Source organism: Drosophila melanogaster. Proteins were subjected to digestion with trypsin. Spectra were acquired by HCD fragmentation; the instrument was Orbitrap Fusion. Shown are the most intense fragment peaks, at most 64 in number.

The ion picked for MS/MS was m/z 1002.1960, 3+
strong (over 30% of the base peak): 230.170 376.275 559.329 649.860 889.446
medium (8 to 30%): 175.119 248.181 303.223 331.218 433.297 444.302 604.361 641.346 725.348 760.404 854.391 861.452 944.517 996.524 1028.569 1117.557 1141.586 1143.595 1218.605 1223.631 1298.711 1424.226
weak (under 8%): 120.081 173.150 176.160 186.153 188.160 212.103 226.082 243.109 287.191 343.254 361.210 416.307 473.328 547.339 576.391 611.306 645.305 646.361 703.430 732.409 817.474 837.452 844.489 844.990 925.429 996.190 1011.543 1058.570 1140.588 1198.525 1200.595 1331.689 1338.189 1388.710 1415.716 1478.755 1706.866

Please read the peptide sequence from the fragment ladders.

The 3+ precursor ion, m/z 1002.1960, has neutral mass 3003.566 Da.

Series: y; read from: C-terminus; start: water plus a proton (19.018):
y1 376.275: +357.257 = K(+229.16)
y2 433.297: +57.022 = G
y3 547.339: +114.042 = N
y4 604.361: +57.022 = G
y5 703.430: +99.069 = V
y6 817.474: +114.044 = N
y8 1028.569: +211.095 = a gap consistent with N + P
y10 1298.711: +270.142 = a gap consistent with N + R
Subtract the last y ion from the whole peptide (MH+): 1705.86 = an unresolved gap

We read the b series from the N-terminus, starting from a proton (1.007):
b1 331.218: +330.211 = T with the terminal +229.16
b2 444.302: +113.084 = L/I
b3 559.329: +115.027 = D
b4 646.361: +87.032 = S
b5 760.404: +114.043 = N
b6 889.446: +129.042 = E
b8 1117.557: +228.111 = a gap consistent with D + L/I, or E + V, or M + P
b9 1218.605: +101.048 = T
b10 1331.689: +113.084 = L/I
b11 1478.755: +147.066 = F
b13 1706.866: +228.111 = a gap consistent with D + L/I, or E + V, or M + P

Sequence with mass gaps: (+229.16)-TLDSNE<gap 228.111>TLF<gap 228.111><gap 270.142><gap 211.095>NVGNGK(+229.16). I and L are not distinguished.

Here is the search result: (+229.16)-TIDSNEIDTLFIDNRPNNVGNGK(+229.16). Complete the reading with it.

ID weighs 228.111, for the gap of 228.111.
ID weighs 228.111, for the gap of 228.111.
NR weighs 270.144, for the gap of 270.142.
PN weighs 211.096, for the gap of 211.095.
Peptide mass: 3003.567 Da (calculated).

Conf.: 99%
Fragment annotation: [(230.170, "whole tag"), (649.860, "y(10)++"), (559.329, "b(3)"), (889.446, "b(6)"), (376.275, "y(1)"), (331.218, "b(1)"), (1117.557, "b(8)"), (1028.569, "y(8)"), (604.361, "y(4)"), (944.517, "y(15)++"), (444.302, "b(2)"), (760.404, "b(5)"), (1298.711, "y(10)"), (1218.605, "b(9)"), (433.297, "y(2)"), (996.524, "p-NH3+++"), (641.346, "y(10)-NH3++"), (861.452, "a(6)"), (1223.631, "y(20)++"), (303.223, "a(1)"), (1331.689, "b(10)"), (703.430, "y(5)"), (646.361, "b(4)"), (416.307, "a(2)"), (1706.866, "b(13)"), (817.474, "y(6)"), (1200.595, "b(9)-H2O"), (547.339, "y(3)"), (837.452, "y(13)++"), (1478.755, "b(11)"), (732.409, "a(5)"), (1058.570, "y(17)++"), (120.081, "immonium F"), (1011.543, "y(8)-NH3"), (212.103, "int. PN"), (996.190, "p-H2O+++")]